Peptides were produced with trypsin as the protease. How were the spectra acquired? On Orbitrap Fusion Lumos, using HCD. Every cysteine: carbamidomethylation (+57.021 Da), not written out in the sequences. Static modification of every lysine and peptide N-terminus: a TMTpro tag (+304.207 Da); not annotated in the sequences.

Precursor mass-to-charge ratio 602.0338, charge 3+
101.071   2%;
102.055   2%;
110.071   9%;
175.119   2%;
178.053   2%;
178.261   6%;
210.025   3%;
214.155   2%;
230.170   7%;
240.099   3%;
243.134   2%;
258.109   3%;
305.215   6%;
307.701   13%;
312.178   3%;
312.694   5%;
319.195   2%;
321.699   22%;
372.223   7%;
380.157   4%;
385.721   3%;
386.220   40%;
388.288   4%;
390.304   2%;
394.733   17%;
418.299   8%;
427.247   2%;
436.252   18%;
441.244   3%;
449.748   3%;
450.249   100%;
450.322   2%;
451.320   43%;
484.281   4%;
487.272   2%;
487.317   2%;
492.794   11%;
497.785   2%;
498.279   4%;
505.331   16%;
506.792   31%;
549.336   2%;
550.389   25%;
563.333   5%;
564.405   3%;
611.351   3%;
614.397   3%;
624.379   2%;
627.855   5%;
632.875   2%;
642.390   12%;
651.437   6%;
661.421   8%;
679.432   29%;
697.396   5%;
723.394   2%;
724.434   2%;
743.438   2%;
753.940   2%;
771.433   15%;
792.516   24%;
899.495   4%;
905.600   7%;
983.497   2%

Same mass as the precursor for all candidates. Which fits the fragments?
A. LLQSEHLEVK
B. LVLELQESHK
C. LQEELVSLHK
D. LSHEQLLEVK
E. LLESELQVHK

D, which is LSHEQLLEVK.

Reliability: 99%
Peak annotations:
y1	451.320
y2	550.389
y3	679.432
y4	792.516
y5	905.600
b1	418.299
b2	505.331
b3	642.390
b3++	321.699
b4	771.433
b4++	386.220
b5	899.495
b5++	450.249
b6++	506.792
b7++	563.333
b8++	627.855
y3-H2O	661.421
b2-H2O	487.317
b3-H2O	624.379
b3-H2O++	312.694
b5-H2O++	441.244
b6-H2O++	497.785
b6-NH3++	498.279
a1	390.304
a3	614.397
a4	743.438
internal EQ-H2O	240.099
internal LE	243.134
internal EQ	258.109
internal EQLL	484.281
immonium Q	101.071
immonium E	102.055
immonium H	110.071
intact tag	305.215